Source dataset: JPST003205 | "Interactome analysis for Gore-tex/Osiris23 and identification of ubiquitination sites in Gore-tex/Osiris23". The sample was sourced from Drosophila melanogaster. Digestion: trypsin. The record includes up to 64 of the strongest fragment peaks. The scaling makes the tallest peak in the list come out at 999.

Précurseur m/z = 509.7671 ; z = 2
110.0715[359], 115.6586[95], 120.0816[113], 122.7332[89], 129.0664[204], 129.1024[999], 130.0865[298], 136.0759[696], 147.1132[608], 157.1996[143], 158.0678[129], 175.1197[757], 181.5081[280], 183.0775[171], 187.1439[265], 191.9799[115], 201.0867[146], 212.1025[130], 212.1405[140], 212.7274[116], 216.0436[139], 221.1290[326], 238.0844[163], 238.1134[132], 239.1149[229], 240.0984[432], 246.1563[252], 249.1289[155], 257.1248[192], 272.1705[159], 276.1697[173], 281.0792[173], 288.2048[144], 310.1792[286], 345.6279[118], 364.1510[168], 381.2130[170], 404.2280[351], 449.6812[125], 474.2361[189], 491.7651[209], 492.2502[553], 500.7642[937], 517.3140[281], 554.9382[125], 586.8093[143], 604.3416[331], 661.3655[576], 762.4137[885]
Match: QQTGSIQTR
Conf.: very strong, 99%
PTMs: none
Precursor error: -0.7 ppm
Share of listed intensity explained: 37%
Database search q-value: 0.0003
Order not shown by the fragments: none
Fragment ions: 175.1197 is y1, 239.1149 is b2-H2O, 240.0984 is b2-NH3, 257.1248 is b2, 276.1697 is y2, 404.2280 is y3, 500.7642 is prec-H2O 2+, 517.3140 is y4, 604.3416 is y5, 661.3655 is y6, 762.4137 is y7